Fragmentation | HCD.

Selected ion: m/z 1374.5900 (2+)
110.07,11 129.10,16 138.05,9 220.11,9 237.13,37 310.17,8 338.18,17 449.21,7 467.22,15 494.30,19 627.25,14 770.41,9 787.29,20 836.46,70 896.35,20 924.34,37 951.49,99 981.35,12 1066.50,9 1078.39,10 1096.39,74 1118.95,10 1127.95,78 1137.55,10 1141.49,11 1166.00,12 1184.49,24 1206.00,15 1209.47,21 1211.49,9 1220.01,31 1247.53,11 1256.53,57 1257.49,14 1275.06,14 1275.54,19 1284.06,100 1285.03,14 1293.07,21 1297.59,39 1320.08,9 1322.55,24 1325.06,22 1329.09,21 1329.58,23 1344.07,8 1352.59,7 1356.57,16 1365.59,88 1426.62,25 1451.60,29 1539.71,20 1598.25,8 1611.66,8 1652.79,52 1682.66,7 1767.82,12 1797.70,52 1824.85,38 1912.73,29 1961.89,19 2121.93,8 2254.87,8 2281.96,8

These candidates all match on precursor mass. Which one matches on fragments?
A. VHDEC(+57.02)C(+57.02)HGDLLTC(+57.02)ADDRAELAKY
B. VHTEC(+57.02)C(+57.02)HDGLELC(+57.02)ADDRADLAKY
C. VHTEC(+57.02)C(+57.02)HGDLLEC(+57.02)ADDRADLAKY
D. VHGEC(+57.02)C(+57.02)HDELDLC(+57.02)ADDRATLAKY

C, that is, VHTEC(+57.02)C(+57.02)HGDLLEC(+57.02)ADDRADLAKY.

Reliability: 99%
Peaks accounted for: {"1284.06": "b22++", "951.49": "y8+", "1365.59": "p-H2O++", "1127.95": "b19++", "1096.39": "b9+", "836.46": "y7+", "1256.53": "y21++", "1797.70": "b15+", "1652.79": "y14+", "1297.59": "y11+", "1824.85": "y16+", "237.13": "b2+", "924.34": "b7+", "1220.01": "b21++", "1912.73": "b16+", "1451.60": "b12+", "1426.62": "y12+", "1322.55": "b11+", "1184.49": "b20++", "1325.06": "y22++", "1209.47": "b10+", "1539.71": "y13+", "787.29": "b6+", "896.35": "a7+", "1961.89": "y17+", "494.30": "y4+", "1275.54": "b22-NH3++", "338.18": "b3+", "467.22": "b4+", "1206.00": "y20++", "627.25": "b5+", "1275.06": "b22-H2O++", "981.35": "b8+", "1767.82": "y15+", "1141.49": "y19++", "110.07": "imm. H", "1247.53": "y21-H2O++", "1078.39": "b9-H2O+", "1118.95": "b19-H2O++", "1137.55": "y10+", "1066.50": "y9+", "1211.49": "b21-NH3++", "2254.87": "b19+", "310.17": "y2+", "2121.93": "y18+", "2281.96": "y19+", "1682.66": "b14+", "449.21": "b4-H2O+"}